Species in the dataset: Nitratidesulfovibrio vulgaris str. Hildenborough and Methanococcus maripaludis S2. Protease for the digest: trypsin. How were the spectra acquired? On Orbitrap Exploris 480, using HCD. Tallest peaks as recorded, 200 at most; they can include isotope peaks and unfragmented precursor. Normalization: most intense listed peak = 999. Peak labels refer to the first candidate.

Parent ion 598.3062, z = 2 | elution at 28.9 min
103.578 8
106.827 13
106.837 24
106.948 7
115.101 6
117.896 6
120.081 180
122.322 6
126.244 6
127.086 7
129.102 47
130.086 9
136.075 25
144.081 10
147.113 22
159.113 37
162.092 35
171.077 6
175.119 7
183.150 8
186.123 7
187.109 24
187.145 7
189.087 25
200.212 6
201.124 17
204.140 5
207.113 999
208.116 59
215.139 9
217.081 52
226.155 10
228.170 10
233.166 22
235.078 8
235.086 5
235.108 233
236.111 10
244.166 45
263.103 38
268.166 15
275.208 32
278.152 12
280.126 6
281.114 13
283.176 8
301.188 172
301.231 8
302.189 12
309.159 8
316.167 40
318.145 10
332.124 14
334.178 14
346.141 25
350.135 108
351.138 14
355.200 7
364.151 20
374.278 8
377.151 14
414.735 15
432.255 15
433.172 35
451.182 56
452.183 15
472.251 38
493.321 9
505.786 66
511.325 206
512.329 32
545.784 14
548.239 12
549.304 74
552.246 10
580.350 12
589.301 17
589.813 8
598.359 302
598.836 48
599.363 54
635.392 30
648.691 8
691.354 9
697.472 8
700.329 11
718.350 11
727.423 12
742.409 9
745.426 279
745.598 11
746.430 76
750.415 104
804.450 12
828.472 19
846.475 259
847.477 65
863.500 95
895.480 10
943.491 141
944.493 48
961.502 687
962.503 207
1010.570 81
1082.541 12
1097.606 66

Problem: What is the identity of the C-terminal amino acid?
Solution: K, that is, lysine.

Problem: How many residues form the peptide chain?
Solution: 11 amino acid residues.

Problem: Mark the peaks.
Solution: [(207.113, "a2"), (961.502, "y9"), (745.426, "y7"), (846.475, "y8"), (235.108, "b2"), (962.503, "y9+i"), (511.325, "y5"), (120.081, "imm(F)"), (301.188, "y3"), (943.491, "y9-H2O"), (350.135, "b3"), (746.430, "y7+i"), (847.477, "y8+i"), (208.116, "a2+i"), (451.182, "b4"), (217.081, "DT internal"), (944.493, "y9-H2O+i"), (129.102, "y1-H2O"), (244.166, "y2"), (263.103, "FD internal"), (472.251, "y9-H2O^2"), (433.172, "b4-H2O"), (512.329, "y5+i"), (346.141, "FDT-H2O internal"), (189.087, "DT-CO internal"), (147.113, "y1"), (364.151, "FDT internal"), (589.301, "p-H2O^2"), (268.166, "PIG internal"), (414.735, "y8-H2O^2"), (452.183, "b4+i"), (332.124, "b3-H2O"), (545.784, "y10-H2O^2"), (351.138, "b3+i"), (302.189, "y3+i"), (580.350, "y6-H2O"), (236.111, "b2+i"), (226.155, "y2-H2O"), (130.086, "y1-NH3"), (283.176, "y3-H2O"), (355.200, "SPIG internal")]

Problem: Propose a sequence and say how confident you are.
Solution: SFDTFSPIGPK
Certainty: 99%
Close rivals: none
Probable co-eluting peptide: VSFIDNFVKK (2+), giving b2 187.109, y2 275.208, b3 334.178, y3 374.278, y5 635.392, y6 750.415, y7 863.500, y8 1010.570, y9 1097.606